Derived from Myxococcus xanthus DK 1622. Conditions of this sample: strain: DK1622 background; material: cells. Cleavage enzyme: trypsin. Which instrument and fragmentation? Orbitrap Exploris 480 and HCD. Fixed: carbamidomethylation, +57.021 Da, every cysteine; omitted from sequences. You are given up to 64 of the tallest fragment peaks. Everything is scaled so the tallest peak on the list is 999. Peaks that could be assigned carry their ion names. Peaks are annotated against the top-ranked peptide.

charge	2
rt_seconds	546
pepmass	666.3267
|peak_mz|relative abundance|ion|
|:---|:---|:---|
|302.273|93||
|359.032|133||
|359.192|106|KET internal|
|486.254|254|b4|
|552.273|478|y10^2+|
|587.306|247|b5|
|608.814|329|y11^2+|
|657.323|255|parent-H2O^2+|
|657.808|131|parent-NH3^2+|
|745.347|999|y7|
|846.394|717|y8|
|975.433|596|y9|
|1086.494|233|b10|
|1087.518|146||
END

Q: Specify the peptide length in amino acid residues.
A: Peptide length = 12 residues.

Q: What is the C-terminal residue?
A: The residue is arginine (R).

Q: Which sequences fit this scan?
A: DLKETPTGEDAR (prob. 99%)